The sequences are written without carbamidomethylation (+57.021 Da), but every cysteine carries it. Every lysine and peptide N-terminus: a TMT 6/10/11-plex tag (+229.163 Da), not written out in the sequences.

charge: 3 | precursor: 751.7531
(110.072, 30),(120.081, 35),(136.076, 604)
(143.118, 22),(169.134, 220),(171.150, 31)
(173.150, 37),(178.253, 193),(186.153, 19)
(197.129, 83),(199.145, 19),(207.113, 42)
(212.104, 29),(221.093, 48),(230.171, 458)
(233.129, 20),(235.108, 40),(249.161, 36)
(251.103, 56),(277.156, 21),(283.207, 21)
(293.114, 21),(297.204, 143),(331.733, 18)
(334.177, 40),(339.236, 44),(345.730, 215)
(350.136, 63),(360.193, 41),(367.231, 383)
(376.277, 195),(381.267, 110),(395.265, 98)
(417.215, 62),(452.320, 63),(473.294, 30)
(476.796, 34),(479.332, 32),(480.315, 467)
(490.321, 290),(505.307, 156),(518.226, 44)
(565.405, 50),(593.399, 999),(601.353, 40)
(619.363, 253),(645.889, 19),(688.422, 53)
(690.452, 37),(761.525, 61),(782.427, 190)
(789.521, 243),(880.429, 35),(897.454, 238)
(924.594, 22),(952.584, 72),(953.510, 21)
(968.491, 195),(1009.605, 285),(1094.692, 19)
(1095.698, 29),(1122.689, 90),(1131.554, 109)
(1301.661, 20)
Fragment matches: 110.072 H immonium; 136.076 Y immonium; 169.134 internal PV-CO; 197.129 internal PV; 207.113 internal YA-CO; 221.093 internal YG; 230.171 intact tag; 235.108 internal YA; 249.161 internal LY-CO; 277.156 internal LY; 293.114 internal YE; 297.204 b3++; 334.177 internal YGL; 339.236 a1+; 345.730 b4++; 350.136 internal YAD; 360.193 internal PVY; 367.231 b1+; 376.277 y1+; 395.265 b5++; 417.215 internal PVYG; 452.320 a2+; 473.294 y2-NH3+; 476.796 b6++; 480.315 b2+; 490.321 y2+; 505.307 b7++; 565.405 a3+; 593.399 b3+; 601.353 y3-H2O+; 619.363 y3+; 690.452 b4+; 761.525 a5+; 782.427 y4+; 789.521 b5+; 880.429 y5-NH3+; 897.454 y5+; 924.594 a6+; 952.584 b6+; 968.491 y6+; 1009.605 b7+; 1094.692 a8+; 1122.689 b8+; 1131.554 y7+; 1301.661 y9+
What it could be:
1. HILPVYGLYADYENK, very high, 99%
Elemental formula: C101[13C]8H163N21[15N]2O28
Intensity explained: 89%
Protein's organism: Desulfitobacterium hafniense
Observed mass: 2252.237 Da
Stretches of unproven order: none

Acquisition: The material is from Desulfitobacterium hafniense DCB-2. Sample conditions: strain: DCB-2; material: cells; extract: OFF-Gel peptide fraction; fraction: 05. Enzymatic digestion was performed using trypsin. How were the spectra acquired? On Orbitrap Fusion Lumos, using HCD.